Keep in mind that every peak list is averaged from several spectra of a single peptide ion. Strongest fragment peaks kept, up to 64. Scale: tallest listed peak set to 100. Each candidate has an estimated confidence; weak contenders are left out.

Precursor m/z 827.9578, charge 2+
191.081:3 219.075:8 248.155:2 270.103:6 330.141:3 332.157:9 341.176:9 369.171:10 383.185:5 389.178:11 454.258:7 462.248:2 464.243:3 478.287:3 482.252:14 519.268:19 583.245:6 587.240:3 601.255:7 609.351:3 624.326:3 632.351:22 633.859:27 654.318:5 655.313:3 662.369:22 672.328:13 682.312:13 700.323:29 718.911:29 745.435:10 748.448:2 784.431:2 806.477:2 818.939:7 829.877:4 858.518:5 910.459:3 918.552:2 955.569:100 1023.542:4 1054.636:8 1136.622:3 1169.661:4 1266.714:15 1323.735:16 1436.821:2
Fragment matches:
- 248.16: y2
- 462.25: y4
- 519.27: y5
- 632.35: y6
- 745.44: y7
- 858.52: y8
- 955.57: y9
- 478.29: y9^2
- 1054.64: y10
- 1169.66: y11
- 1266.71: y12
- 633.86: y12^2
- 1323.74: y13
- 662.37: y13^2
- 1436.82: y14
- 718.91: y14^2
- 784.43: y15^2
- 219.08: b2
- 332.16: b3
- 389.18: b4
- 601.26: b6
- 700.32: b7
- 910.46: b9
- 1023.54: b10
- 1136.62: b11
- 583.25: b6-H2O
- 682.31: b7-H2O
- 191.08: a2
- 672.33: a7
- 818.94: precursor-H2O^2
- 270.10: int(GPD)
- 369.17: int(GPDV)
- 383.19: int(LGPD)
- 609.35: int(PLIIGD)
Candidate peptides:
  SMLGPDVPLIIGDVTK (99%)
Formula: C74H127N17O23S
Monoisotopic mass: 1653.9011 Da
Bond coverage: 13 of 15

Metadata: Sample from Zea mays. Fragmentation = CID.